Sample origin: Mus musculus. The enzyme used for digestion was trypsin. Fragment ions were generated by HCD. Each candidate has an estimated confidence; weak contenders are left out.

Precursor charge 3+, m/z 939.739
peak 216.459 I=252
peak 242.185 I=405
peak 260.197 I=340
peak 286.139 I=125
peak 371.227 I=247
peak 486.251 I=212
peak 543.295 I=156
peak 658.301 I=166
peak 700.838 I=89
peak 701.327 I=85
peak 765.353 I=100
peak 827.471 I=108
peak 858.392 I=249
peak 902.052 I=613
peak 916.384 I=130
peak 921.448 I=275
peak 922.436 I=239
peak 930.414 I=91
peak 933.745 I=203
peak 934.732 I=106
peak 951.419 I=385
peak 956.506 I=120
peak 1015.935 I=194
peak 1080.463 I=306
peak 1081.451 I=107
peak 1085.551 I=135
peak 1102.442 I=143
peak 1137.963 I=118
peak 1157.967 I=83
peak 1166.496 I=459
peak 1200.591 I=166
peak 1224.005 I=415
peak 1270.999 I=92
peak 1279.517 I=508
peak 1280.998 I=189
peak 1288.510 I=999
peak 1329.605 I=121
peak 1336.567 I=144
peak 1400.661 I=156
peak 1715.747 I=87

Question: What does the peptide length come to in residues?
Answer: Its length is 25 residues.

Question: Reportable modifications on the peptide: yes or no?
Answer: No, none.

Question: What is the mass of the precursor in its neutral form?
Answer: The neutral mass is 2816.195 Da, from (m/z − 1.00728) × 3.

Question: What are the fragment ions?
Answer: b2 242.185, y2 260.197, b3 371.227, b4 486.251, b6 658.301, y12²⁺ 700.838, y13²⁺ 765.353, y7 827.471, y15²⁺ 858.392, y24³⁺ 902.052, b8 916.384, precursor-H2O³⁺ 933.745, y17²⁺ 951.419, y8 956.506, y18²⁺ 1015.935, y19²⁺ 1080.463, y9 1085.551, b10 1102.442, b20²⁺ 1137.963, b21-NH3²⁺ 1157.967, y21²⁺ 1166.496, y10 1200.591, y22²⁺ 1224.005, b23-NH3²⁺ 1270.999, b23²⁺ 1279.517, b12 1288.510, y11 1329.605, y12 1400.661, y15 1715.747

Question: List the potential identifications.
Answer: IKEDGDEEGEGEEAEDEEQRGPELK, 90%